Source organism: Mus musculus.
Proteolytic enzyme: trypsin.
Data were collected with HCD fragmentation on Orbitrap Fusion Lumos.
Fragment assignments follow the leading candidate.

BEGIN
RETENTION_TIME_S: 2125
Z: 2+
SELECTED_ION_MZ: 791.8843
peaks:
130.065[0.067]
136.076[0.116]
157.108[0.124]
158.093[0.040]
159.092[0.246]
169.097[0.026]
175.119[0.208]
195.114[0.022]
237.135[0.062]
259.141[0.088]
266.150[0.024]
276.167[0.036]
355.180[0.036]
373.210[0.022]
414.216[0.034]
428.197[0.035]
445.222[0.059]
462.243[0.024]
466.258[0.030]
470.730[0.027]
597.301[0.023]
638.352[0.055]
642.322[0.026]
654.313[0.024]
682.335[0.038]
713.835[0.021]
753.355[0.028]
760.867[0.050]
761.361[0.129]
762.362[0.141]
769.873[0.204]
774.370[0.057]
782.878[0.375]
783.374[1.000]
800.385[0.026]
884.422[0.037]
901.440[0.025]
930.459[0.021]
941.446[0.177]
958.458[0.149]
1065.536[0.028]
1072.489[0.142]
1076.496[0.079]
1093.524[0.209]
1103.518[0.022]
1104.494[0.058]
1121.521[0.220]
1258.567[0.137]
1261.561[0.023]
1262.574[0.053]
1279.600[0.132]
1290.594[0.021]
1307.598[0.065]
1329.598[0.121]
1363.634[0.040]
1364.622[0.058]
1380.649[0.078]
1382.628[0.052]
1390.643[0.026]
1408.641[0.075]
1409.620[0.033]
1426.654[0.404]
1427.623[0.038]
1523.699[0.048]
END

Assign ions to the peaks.
175.119 is y1 +R; 276.167 is y2 +T; 462.243 is y3 +W; 682.335 is y5 +GY; 783.374 is y6 +T; 884.422 is y7 +T; 941.446 is y8 +G; 1072.489 is y9 +M; 1258.567 is y10 +W; 1329.598 is y11 +A; 1426.654 is y12 +P; 713.835 is y12 2+; 642.322 is b5; 800.385 is b7 +GT; 901.440 is b8 +T; 958.458 is b9 +G; 1121.521 is b10 +Y; 1307.598 is b11 +W; 654.313 is b11 2+; 1408.641 is b12 +T; 157.108 is y1-H2O; 158.093 is y1-NH3; 259.141 is y2-NH3; 445.222 is y3-NH3; 1409.620 is y12-NH3; 237.135 is b2-NH3; 470.730 is b9-H2O 2+; 1103.518 is b10-H2O; 1104.494 is b10-NH3; 1290.594 is b11-NH3; 1390.643 is b12-H2O; 930.459 is a9; 1093.524 is a10; 1279.600 is a11; 1380.649 is a12; 782.878 is prec-H2O 2+; 169.097 is PA internal; 136.076 is imm(Y); 159.092 is imm(W)

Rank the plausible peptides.
RPAWMGTTGYWTR - almost certain

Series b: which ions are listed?
b5, b7, b8, b9, b10, b11 and b12.

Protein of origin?
Kynurenine 3-monooxygenase (Kmo, Q91WN4), residues 455 to 467.

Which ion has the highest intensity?
The m/z 783.374 peak is y6, meaning the last 6 residues (TGYWTR), charge 1+.